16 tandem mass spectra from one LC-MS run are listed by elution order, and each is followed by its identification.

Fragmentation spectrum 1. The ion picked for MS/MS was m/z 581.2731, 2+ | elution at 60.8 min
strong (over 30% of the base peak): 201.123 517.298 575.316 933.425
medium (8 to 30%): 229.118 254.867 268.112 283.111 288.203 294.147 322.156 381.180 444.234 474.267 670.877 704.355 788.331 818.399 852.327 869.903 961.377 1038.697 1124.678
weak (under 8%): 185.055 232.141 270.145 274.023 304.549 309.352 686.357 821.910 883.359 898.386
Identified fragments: 201.123 a2, 229.118 b2, 288.203 y2, 474.267 y4, 575.316 y5, 704.355 y6, 818.399 y7, 933.425 y8
Proposed sequence: DIDNETGELR
Confidence: 99%

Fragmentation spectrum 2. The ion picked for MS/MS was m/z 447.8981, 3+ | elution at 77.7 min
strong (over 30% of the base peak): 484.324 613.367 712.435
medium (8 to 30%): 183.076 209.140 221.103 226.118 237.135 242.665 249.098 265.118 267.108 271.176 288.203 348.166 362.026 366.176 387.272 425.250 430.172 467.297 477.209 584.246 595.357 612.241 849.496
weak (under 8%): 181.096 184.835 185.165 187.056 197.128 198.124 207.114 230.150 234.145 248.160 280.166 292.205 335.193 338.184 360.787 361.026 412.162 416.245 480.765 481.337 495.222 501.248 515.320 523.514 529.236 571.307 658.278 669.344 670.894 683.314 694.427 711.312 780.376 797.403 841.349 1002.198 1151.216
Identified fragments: 183.076 b2-H2O, 197.128 int. PV, 209.140 int. HV-CO, 237.135 int. HV, 242.665 y4^2, 249.098 int. EH-H2O, 267.108 int. EH, 271.176 y2-NH3, 288.203 y2, 348.166 int. EHV-H2O, 366.176 int. EHV, 387.272 y3, 412.162 int. YEH-H2O, 416.245 y7-H2O^2, 425.250 y7^2, 430.172 int. YEH, 467.297 y4-NH3, 480.765 y8-H2O^2, 484.324 y4, 495.222 int. EHVE, 571.307 y9^2, 595.357 y5-H2O, 612.241 b5-H2O, 613.367 y5, 694.427 y6-H2O, 711.312 b6-H2O, 712.435 y6, 849.496 y7
Proposed sequence: EAYEHVEPVLR
Confidence: 99%

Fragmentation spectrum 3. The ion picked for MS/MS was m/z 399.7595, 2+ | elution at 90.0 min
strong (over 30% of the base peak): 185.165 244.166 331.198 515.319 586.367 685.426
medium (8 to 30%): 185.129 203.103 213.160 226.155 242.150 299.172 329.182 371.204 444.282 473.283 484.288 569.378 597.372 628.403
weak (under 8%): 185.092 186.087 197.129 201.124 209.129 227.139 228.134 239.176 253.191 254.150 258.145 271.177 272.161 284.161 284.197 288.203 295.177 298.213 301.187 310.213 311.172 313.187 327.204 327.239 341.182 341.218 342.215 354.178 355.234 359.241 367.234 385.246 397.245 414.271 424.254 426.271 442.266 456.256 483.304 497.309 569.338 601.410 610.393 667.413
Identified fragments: 185.092 int. SP, 185.129 int. IA, 201.124 int. LS, 226.155 y2-H2O, 227.139 y2-NH3, 242.150 int. GIA, 244.166 y2, 254.150 int. ALS-H2O, 272.161 int. ALS, 284.197 b3, 298.213 int. IAL, 313.187 y3-H2O, 327.239 a4, 331.198 y3, 355.234 b4, 385.246 int. IALS, 426.271 y4-H2O, 444.282 y4, 497.309 y5-H2O, 515.319 y5, 610.393 y6-H2O, 628.403 y6, 667.413 y7-H2O, 685.426 y7
Proposed sequence: LGIALSPK
Confidence: 99%

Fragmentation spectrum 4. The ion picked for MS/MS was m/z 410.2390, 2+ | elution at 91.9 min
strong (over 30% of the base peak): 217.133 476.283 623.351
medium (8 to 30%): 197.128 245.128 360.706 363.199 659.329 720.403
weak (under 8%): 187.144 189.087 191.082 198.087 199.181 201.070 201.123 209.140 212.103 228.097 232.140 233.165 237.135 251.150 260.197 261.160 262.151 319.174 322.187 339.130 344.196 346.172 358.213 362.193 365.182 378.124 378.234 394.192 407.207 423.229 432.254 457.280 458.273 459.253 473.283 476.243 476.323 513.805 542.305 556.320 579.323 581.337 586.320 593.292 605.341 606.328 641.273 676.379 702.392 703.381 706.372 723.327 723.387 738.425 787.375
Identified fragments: 189.087 int. TS, 197.128 b2, 217.133 int. PF-CO, 233.165 int. FL-CO, 245.128 int. PF, 261.160 int. FL, 262.151 y2, 344.196 b3, 346.172 y3-NH3, 358.213 int. PFL, 360.706 y6^2, 363.199 y3, 457.280 b4, 458.273 y4-H2O, 459.253 y4-NH3, 476.283 y4, 605.341 y5-H2O, 606.328 y5-NH3, 623.351 y5, 702.392 y6-H2O, 703.381 y6-NH3, 720.403 y6
Proposed sequence: VPFLTSR
Confidence: 99%

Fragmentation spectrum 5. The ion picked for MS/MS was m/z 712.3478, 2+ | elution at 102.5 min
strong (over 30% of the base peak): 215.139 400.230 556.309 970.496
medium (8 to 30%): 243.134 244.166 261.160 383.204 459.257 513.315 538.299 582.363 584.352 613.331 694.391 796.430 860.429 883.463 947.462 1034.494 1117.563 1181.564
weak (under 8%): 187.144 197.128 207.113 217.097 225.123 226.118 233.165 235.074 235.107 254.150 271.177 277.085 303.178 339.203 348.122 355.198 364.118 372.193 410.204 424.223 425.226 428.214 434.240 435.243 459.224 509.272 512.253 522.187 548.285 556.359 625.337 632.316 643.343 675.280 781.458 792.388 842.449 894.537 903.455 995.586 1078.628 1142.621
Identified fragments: 207.113 int. FS-CO, 215.139 a2, 217.097 int. FS-H2O, 225.123 b2-H2O, 226.118 int. PGA, 233.165 int. LF-CO, 235.074 int. SM[+15.9949], 235.107 int. FS, 243.134 b2, 261.160 int. LF, 277.085 int. M[+15.9949]E, 303.178 y3, 339.203 int. AIPG, 348.122 int. M[+15.9949]EA, 364.118 int. SM[+15.9949]E, 372.193 b3-H2O, 383.204 y4-NH3, 400.230 y4, 459.224 b4-H2O, 513.315 y5, 584.352 y6, 796.430 y8-CH4SO, 860.429 y8, 883.463 y9-CH4SO, 947.462 y9, 970.496 y10-CH4SO, 1034.494 y10, 1117.563 y11-CH4SO, 1181.564 y11
Proposed sequence: ELFSSM[+15.9949]EAIPGAR
Confidence: 99%

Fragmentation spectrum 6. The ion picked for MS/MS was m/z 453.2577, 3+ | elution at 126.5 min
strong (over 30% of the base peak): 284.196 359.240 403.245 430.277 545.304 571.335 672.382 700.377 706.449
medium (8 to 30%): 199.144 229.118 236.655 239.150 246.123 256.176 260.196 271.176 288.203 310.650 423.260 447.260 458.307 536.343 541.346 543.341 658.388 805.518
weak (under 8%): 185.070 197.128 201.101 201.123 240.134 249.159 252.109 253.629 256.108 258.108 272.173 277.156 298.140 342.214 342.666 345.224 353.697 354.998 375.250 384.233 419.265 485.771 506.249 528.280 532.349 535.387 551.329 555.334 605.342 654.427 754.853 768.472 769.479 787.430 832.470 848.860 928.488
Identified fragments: 201.123 int. LD-CO, 229.118 int. LD, 239.150 b2-NH3, 256.176 b2, 258.108 int. DAA, 271.176 y2-NH3, 288.203 y2, 298.140 int. PAE, 342.214 y3-NH3, 359.240 y3, 375.250 a3, 403.245 b3, 430.277 y4, 528.280 y5-NH3, 543.341 a5, 545.304 y5, 571.335 b5, 658.388 y6, 672.382 a6, 700.377 b6, 787.430 y7, 928.488 b8
Proposed sequence: VRFPAELDAAIR
Confidence: 99%

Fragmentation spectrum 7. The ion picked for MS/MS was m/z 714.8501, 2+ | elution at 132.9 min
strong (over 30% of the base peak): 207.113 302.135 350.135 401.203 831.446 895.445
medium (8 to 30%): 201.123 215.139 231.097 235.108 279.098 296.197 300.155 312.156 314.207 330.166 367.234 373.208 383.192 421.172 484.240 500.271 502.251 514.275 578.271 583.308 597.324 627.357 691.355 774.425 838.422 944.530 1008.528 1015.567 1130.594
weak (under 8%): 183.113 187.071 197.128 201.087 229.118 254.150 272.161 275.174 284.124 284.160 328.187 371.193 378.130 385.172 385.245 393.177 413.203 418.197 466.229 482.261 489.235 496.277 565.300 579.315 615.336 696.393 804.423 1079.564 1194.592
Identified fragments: 207.113 a2, 235.108 b2, 300.155 int. DAL, 350.135 b3, 393.177 a4, 421.172 b4, 514.275 y5-CH4SO, 578.271 y5, 627.357 y6-CH4SO, 691.355 y6, 774.425 y7-CH4SO, 831.446 y8-CH4SO, 838.422 y7, 895.445 y8, 944.530 y9-CH4SO, 1008.528 y9, 1015.567 y10-CH4SO, 1079.564 y10, 1130.594 y11-CH4SO, 1194.592 y11
Proposed sequence: AYDALGFLGM[+15.9949]AQR
Confidence: 99%

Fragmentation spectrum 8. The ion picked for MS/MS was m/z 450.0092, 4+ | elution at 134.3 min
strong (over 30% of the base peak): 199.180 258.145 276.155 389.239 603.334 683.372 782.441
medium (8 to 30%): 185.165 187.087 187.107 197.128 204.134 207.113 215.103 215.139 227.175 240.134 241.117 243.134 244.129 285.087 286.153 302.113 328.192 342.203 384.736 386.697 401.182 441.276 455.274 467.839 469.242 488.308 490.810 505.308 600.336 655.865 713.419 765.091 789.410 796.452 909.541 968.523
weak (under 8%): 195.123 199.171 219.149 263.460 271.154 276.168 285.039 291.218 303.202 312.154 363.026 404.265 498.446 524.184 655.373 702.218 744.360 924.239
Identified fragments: 187.107 int. DV-CO, 195.123 y3^2, 197.128 int. PV, 199.180 a2, 215.103 int. DV, 215.139 int. LE-CO, 227.175 b2, 243.134 int. LE, 244.129 int. DK, 258.145 y2-H2O, 276.155 y2, 286.153 int. VW, 302.113 int. WD, 312.154 int. DPV, 342.203 b3, 386.697 y6-NH3^2, 389.239 y3, 401.182 int. VWD, 455.274 b8^2, 488.308 y4, 603.334 y5, 713.419 b6, 789.410 y6, 909.541 b8
Proposed sequence: LIDKKDPVVWDVLEK
Confidence: 99%

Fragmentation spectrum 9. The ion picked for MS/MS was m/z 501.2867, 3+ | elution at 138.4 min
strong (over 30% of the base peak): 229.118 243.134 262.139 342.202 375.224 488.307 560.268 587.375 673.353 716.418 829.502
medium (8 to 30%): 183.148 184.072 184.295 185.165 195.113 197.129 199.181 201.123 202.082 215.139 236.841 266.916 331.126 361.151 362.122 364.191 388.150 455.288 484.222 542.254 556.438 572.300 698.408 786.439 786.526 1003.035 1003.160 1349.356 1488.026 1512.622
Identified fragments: 184.072 int. NS-H2O, 201.123 int. EV-CO, 202.082 int. NS, 215.139 int. EI-CO, 229.118 int. EV, 243.134 int. EI, 262.139 y2, 331.126 int. NSE, 342.202 int. LEV, 375.224 y3, 455.288 int. ILEV, 488.307 y4, 542.254 b5-H2O, 560.268 b5, 587.375 y5, 673.353 b6, 698.408 y6-H2O, 716.418 y6, 786.439 b7, 829.502 y7
Proposed sequence: TKNSEILEVLIDK
Confidence: 99%

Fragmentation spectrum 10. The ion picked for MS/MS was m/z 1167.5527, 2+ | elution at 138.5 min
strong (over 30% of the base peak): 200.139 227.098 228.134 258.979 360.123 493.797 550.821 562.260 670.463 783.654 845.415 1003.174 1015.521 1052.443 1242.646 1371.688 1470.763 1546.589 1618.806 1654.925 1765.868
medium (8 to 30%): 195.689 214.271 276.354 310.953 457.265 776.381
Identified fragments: 200.139 a2, 228.134 b2, 360.123 int. PDM[+15.9949], 845.415 y7, 1015.521 y9, 1242.646 y11, 1371.688 y12, 1470.763 y13, 1765.868 y16-CH4SO
Proposed sequence: NIYNPDM[+15.9949]VEQVGISYYSIGR
Confidence: 90%

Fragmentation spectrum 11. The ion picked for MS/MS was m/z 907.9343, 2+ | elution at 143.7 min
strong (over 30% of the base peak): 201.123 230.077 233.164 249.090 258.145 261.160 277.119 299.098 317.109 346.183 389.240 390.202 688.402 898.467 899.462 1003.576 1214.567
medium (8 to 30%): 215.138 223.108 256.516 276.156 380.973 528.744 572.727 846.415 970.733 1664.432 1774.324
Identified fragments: 230.077 b2, 258.145 y2-H2O, 276.156 y2, 299.098 b3-H2O, 317.109 b3, 389.240 y3, 688.402 y5
Proposed sequence: DNSYTNIM[+15.9949]TAWLLEK
Confidence: 90%

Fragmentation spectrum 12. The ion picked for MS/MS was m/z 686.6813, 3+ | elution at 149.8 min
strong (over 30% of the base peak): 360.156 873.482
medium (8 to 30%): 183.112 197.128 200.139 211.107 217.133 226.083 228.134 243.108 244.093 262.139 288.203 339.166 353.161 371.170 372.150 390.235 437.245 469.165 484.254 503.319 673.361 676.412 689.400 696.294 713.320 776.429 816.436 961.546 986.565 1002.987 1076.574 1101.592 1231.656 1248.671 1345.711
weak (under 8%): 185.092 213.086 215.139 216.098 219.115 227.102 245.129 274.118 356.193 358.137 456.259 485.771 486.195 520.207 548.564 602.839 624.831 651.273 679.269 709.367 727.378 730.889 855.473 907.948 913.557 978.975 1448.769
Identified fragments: 185.092 int. PS, 200.139 a2, 211.107 b2-NH3, 216.098 int. NE-CO, 217.133 int. PF-CO, 226.083 int. NE-H2O, 228.134 b2, 243.108 int. NQ, 244.093 int. NE, 245.129 int. PF, 262.139 y2, 274.118 int. SW, 339.166 b3-NH3, 353.161 int. PSW-H2O, 356.193 b3, 358.137 int. NEN, 360.156 int. PFD, 371.170 int. PSW, 372.150 int. QNE, 390.235 y3, 437.245 y7^2, 484.254 int. LPSW, 486.195 int. NQNE, 503.319 y4, 624.831 y10^2, 673.361 y11^2, 689.400 y5, 696.294 b6-NH3, 713.320 b6, 727.378 int. PSWLKD, 776.429 y6, 855.473 y7-H2O, 873.482 y7, 986.565 y8, 1101.592 y9, 1248.671 y10, 1345.711 y11
Proposed sequence: LNQNENPFDLPSWLKDK
Confidence: 99%

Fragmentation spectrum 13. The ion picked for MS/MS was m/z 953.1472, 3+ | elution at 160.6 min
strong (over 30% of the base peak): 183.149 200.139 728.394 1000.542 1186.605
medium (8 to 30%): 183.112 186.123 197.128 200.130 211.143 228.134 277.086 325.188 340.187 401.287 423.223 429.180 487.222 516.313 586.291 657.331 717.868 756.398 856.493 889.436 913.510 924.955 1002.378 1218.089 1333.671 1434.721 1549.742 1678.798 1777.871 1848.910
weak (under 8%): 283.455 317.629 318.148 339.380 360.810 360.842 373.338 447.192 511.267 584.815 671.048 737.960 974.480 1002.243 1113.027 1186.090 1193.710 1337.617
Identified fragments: 183.149 int. IP-CO, 186.123 int. GK, 197.128 int. PV, 200.139 a2, 211.143 int. IP, 228.134 b2, 277.086 int. EM[+15.9949], 318.148 int. M[+15.9949]VA, 325.188 b3, 340.187 int. PIE, 401.287 y3, 447.192 int. EM[+15.9949]VA, 487.222 int. PIEM[+15.9949], 516.313 y4, 586.291 int. PIEM[+15.9949]V, 657.331 int. PIEM[+15.9949]VA, 717.868 y13^2, 728.394 y6, 856.493 y7, 889.436 y16^2, 913.510 y8, 924.955 y17^2, 974.480 y18^2, 1000.542 y9, 1186.605 y11, 1333.671 y12, 1434.721 y13, 1549.742 y14, 1678.798 y15, 1777.871 y16, 1848.910 y17
Proposed sequence: NIPVPIEM[+15.9949]VAVEDTFGESGKPDDLLR
Confidence: 99%

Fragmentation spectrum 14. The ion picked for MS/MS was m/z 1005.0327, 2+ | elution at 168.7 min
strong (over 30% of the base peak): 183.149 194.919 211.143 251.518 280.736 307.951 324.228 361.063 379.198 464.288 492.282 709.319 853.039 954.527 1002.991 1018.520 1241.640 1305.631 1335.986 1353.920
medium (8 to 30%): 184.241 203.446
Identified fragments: 324.228 int. PLL, 379.198 b4, 464.288 a5, 492.282 b5, 709.319 y7, 954.527 y10-CH4SO, 1018.520 y10, 1241.640 y13-CH4SO, 1305.631 y13
Proposed sequence: [-17.0265]-QAVPLLVSEAPIVGTGM[+15.9949]EAK
Confidence: 90%

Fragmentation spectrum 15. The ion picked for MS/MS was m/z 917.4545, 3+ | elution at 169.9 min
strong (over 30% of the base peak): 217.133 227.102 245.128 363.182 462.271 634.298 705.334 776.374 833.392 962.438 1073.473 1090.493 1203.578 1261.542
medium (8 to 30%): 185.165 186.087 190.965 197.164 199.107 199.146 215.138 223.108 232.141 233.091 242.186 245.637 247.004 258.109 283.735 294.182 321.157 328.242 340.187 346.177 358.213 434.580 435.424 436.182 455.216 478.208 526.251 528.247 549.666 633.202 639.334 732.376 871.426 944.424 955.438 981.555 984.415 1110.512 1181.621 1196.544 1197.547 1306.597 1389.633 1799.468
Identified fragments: 186.087 int. NA, 199.107 int. PE-CO, 215.138 int. LT, 227.102 int. PE, 232.141 y2, 242.186 b2, 258.109 int. QE, 340.187 b6-NH3^2, 346.177 int. LTM, 363.182 y3, 436.182 int. SYNA, 455.216 int. PELD, 478.208 y4, 526.251 int. PELDA, 634.298 y6, 639.334 int. PELDAL, 705.334 y7, 776.374 y8, 833.392 y9, 944.424 y10-H2O, 962.438 y10, 981.555 b9, 1073.473 y11-NH3, 1090.493 y11, 1181.621 b11-H2O, 1197.547 y23-H2O^2, 1203.578 y12
Proposed sequence: KIPELDALTMSYNAIQEGAAGVDMGR
Confidence: 90%

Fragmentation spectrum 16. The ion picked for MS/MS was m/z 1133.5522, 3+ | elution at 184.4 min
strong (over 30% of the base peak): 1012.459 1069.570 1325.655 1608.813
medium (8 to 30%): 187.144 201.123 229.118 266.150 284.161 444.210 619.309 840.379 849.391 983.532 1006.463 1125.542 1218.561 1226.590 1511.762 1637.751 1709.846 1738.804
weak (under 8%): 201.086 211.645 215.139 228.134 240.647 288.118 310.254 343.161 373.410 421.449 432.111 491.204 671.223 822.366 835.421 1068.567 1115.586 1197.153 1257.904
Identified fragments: 187.144 a2, 201.086 int. AE, 201.123 int. VT, 215.139 b2, 228.134 int. LN, 229.118 int. DL, 266.150 int. PSV-H2O, 284.161 int. PSV, 288.118 int. AES, 343.161 int. LND, 444.210 b4, 619.309 y5, 840.379 b8-NH3, 849.391 y7, 1012.459 y8, 1125.542 y9, 1218.561 b11, 1226.590 y10, 1325.655 y11, 1511.762 y13, 1608.813 y14, 1709.846 y15
Proposed sequence: TLNDLNDAFVDIAESATPSVVTIYTETEVDR
Confidence: 90%

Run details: Biological source: Chlorobaculum tepidum TLS. Sample conditions: material: whole cell lysate; time: 40 hours post incubation. Enzymatic digestion was performed using trypsin. Precursor fragmentation: HCD.